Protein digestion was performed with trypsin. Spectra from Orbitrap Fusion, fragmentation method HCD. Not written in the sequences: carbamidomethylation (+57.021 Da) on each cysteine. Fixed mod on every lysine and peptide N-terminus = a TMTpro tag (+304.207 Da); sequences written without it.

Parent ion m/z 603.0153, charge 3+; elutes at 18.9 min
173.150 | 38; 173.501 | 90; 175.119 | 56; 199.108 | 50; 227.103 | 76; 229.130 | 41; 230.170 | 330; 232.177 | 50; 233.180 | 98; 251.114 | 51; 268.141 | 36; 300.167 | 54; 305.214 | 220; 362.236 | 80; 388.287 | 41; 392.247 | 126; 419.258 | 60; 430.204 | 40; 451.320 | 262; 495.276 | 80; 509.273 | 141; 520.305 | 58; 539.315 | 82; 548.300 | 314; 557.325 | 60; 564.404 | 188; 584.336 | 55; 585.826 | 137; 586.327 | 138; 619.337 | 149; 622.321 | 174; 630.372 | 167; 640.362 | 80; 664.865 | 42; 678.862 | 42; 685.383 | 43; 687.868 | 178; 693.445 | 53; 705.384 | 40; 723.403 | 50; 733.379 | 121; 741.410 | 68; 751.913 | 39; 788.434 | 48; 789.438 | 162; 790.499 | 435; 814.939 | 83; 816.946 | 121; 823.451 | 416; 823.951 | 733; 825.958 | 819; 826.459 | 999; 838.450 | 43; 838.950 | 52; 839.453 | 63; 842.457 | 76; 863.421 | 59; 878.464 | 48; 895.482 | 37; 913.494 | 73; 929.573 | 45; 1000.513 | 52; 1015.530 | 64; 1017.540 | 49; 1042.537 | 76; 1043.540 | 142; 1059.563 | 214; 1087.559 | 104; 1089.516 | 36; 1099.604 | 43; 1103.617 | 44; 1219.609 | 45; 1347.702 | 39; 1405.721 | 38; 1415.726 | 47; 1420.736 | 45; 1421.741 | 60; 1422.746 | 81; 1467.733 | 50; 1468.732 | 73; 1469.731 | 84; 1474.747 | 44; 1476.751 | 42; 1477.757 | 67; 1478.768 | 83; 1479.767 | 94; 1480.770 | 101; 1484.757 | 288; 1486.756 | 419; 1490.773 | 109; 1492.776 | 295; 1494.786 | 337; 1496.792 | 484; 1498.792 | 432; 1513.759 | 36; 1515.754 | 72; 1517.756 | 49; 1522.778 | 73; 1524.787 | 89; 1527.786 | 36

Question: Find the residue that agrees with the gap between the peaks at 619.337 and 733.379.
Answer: The gap amounts to 114.042; the matching residue is asparagine (N) at residue mass 114.043.

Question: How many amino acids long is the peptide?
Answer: It has 11 residues.

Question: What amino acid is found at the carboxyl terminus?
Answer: Residue: lysine (K).

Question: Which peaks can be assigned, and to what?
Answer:
mz,ion
451.320,y1 +K
564.404,y2 +L
693.445,y3 +E
790.499,y4 +P
630.372,y8(2+)
723.403,y10(2+) +GE
362.236,b1 +G
419.258,b2 +G
548.300,b3 +E
619.337,b4 +A
733.379,b5 +N
1017.540,b7 +QR
509.273,b7(2+)
622.321,b9(2+) +PE
678.862,b10(2+) +L
929.573,y5-NH3
1000.513,b7-NH3
520.305,a3
705.384,a5
305.214,intact tag

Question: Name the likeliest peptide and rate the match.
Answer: GGEANQRPELK
Probability: 99%

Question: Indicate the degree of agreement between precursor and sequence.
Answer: That is an error of -0.2 ppm, since the calculated m/z is 603.0154.

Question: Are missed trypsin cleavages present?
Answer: It has none.

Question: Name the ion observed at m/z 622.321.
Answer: m/z 622.321 is identified as b9(2+), representing the first 9 residues (GGEANQRPE), charge 2+.